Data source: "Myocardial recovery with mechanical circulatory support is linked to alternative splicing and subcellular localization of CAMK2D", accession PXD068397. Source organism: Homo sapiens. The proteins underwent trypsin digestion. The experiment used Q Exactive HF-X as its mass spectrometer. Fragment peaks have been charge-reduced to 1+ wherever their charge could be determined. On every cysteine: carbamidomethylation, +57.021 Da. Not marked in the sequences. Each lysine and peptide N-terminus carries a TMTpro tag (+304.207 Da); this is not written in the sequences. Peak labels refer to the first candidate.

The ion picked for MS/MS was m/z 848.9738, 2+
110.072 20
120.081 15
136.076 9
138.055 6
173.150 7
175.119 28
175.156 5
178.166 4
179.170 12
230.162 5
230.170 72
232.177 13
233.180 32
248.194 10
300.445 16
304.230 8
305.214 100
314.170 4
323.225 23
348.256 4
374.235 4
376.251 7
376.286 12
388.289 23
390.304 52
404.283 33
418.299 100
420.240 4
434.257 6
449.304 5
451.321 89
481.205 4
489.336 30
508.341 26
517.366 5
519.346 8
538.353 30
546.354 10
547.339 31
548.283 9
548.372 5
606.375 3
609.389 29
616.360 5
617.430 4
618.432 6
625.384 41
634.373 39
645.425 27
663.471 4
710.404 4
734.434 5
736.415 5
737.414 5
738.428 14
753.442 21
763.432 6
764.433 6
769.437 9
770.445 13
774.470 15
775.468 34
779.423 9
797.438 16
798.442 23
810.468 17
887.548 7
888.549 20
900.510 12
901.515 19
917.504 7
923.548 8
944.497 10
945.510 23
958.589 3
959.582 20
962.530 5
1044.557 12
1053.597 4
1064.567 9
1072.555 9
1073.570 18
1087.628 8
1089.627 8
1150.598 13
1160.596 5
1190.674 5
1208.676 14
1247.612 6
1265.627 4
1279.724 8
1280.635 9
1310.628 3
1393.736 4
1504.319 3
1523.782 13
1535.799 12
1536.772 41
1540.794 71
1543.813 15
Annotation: y1 +K (451.321), y2 +S (538.353), y3 +S (625.384), y4 +Q (753.442), y5 +F (900.510), y7 +SY (1150.598), b1 +L (418.299), b2 +E (547.339), b3 +S (634.373), b4 +Y (797.438), b5 +F (944.497), b6 +Q (1072.555), y4-NH3 (736.415), b3-H2O (616.360), b4-H2O (779.423), a1 (390.304), a2 (519.346), a3 (606.375), a4 (769.437), imm. F (120.081), imm. Y (136.076), intact tag (305.214)
Match: LESYFQSSK (confidence 99%)
Mods: only the fixed ones | Chemical formula: C65[13C]14H123N13[15N]4O23 | Calculated mass: 1695.9329 Da | Precursor error: +0.1 ppm | Explained intensity: 37% | Backbone bonds with an ion: 8 of 8 | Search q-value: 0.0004 | Species: Homo sapiens